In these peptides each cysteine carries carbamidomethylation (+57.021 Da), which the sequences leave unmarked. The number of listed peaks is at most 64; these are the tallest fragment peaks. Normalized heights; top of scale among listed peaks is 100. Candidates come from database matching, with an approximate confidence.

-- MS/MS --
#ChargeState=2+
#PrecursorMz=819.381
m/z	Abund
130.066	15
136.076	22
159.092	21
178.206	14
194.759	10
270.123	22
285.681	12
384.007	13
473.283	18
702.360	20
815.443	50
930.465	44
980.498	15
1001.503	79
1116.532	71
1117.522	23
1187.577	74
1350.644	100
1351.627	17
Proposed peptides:
1. WTYADADLNDALNR | 99%
Molecular formula: C71H104N20O25; Backbone bonds with an ion: 8 of 13; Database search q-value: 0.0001; Species: Trichoplusia ni; Measured neutral mass: 1636.747 Da; Order not shown by the fragments: W1-T2, N9-D10, A11-R14
Assigned peaks:
mz,ion
1350.644,y12
1001.503,y9
1187.577,y11
1116.532,y10
815.443,y7
930.465,y8
270.123,b2-H2O
136.076,imm. Y
159.092,imm. W
702.360,y6
473.283,y4

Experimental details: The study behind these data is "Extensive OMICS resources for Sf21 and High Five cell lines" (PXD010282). Species in the dataset: Spodoptera frugiperda and Trichoplusia ni. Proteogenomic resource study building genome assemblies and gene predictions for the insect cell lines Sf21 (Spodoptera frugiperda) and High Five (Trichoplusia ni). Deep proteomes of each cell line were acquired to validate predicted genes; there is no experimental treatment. Enzymatic digestion was performed using trypsin. The peak lists were processed by MaxQuant, which moves fragments of known charge to their 1+ m/z.